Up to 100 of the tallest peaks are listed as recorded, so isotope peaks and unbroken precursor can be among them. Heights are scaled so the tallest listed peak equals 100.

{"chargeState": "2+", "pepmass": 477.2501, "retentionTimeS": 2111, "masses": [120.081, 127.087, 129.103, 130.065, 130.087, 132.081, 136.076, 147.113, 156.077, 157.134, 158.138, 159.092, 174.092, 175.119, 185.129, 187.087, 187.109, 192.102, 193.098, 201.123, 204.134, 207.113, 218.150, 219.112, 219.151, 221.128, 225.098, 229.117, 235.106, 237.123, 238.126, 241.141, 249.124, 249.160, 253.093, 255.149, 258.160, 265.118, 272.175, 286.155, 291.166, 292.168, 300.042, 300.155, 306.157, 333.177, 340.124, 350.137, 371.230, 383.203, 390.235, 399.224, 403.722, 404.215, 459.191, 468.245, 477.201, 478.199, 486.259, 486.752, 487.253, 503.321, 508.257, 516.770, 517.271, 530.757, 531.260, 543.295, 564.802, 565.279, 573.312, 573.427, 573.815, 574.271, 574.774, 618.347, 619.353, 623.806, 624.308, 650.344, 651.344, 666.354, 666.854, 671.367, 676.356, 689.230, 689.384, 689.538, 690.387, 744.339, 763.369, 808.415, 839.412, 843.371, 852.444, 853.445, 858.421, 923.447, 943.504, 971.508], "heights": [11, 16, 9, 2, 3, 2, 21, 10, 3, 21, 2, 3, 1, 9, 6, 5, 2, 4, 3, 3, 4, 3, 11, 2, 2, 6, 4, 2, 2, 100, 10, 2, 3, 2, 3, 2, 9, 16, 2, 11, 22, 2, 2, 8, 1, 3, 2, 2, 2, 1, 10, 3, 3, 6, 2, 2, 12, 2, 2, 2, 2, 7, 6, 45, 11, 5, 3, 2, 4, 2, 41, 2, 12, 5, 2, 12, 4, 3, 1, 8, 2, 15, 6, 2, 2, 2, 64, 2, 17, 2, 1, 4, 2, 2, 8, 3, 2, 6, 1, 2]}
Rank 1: TYADIVSGK
Conf.: 0.99
Close rivals: none found
Monoisotopic mass: 952.4866 Da | Precursor error: -1.0 ppm | Backbone bonds with an ion: 8 of 8 | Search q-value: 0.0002 | Source protein: Fumarate reductase (AO090003000831, Q2UKF3) | Residues: 401-409 | Protein's organism: Aspergillus oryzae | Observed mass: 952.486 Da | Stretches of unproven order: none
Matched peaks:
237.123 → a2+
689.384 → y7+
291.166 → y3+
136.076 → immonium Y
690.387 → y7+ isotope
265.118 → b2+
618.347 → y6+
390.235 → y4+
238.126 → a2+ isotope
147.113 → y1+
129.103 → y1-H2O+
300.155 → int(ADI)
852.444 → y8+
503.321 → y5+
204.134 → y2+
619.353 → y6+ isotope
130.087 → y1-NH3+
201.123 → int(DI-CO)
853.445 → y8+ isotope
207.113 → int(YA-CO)
399.224 → int(ADIV)
350.137 → int(YAD)
468.245 → precursor-H2O++
187.109 → y2-NH3+
235.106 → int(YA)
671.367 → y7-H2O+
229.117 → int(DI)
292.168 → y3+ isotope
Probably mixed in: ALVSHDGTFVADAK, 3+, precursor 477.58. Ions: b2+ 185.129, y2+ 218.150, y3+ 333.177, b4+ 371.230, y4+ 404.215, y8+ 808.415, y9+ 923.447

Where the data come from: The study covers Lathyrus oleraceus and Aspergillus oryzae RIB40. Conditions of this sample: material: aqueous extract of colonized pea; time: 7 days; medium: whole yellow pea (solid-state fermentation). Protein cleavage by trypsin. The instrument was Orbitrap Exploris 480.